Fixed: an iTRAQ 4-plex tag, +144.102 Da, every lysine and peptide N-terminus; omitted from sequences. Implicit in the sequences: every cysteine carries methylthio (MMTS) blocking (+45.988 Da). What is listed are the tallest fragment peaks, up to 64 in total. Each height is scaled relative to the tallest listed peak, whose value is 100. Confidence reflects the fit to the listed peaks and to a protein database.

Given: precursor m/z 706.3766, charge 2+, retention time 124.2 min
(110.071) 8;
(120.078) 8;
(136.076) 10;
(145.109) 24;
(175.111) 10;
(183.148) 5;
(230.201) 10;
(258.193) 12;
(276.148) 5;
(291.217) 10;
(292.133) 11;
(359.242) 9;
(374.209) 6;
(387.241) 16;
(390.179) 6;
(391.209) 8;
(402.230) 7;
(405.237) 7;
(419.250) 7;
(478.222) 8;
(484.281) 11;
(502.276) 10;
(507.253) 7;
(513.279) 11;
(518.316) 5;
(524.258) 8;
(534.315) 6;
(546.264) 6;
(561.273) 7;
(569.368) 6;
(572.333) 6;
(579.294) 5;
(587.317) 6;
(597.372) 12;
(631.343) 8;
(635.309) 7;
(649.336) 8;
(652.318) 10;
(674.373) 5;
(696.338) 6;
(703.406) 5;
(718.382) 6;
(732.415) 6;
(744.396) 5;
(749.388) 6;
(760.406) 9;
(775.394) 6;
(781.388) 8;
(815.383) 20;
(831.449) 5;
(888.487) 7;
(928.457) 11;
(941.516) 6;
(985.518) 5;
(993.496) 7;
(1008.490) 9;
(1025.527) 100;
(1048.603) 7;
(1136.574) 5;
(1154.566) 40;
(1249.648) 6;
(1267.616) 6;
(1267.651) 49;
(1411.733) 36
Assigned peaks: 524.258 (y4), 652.318 (y5 +Q), 815.383 (y6 +Y), 928.457 (y7 +L), 1025.527 (y8 +P), 1154.566 (y9 +E), 258.193 (b1 +L), 387.241 (b2 +E), 484.281 (b3 +P), 597.372 (b4 +L), 888.487 (b6 +YQ), 635.309 (y5-NH3), 1008.490 (y8-NH3), 1136.574 (y9-H2O), 230.201 (a1), 359.242 (a2), 649.336 (PLYQF internal), 120.078 (F immonium), 136.076 (Y immonium), 145.109 (tag ion)
Candidate: LEPLYQFMAR (99%)
Mass error: -4.6 ppm; Bond coverage: 6 of 9; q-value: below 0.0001; Measured neutral mass: 1410.739 Da

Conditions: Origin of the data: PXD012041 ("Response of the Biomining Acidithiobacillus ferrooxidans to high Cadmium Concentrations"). The sample derives from Acidithiobacillus ferrooxidans ATCC 53993. Sample details: strain: ATCC 53993; material: cells; itraq mix: control (114), adapted to 100 mM CdSO4 (115), 60 min shock in 75 mM CdSO4 (116). Proteins were proteolysed with trypsin. Mass spectrometer used: TripleTOF 5600.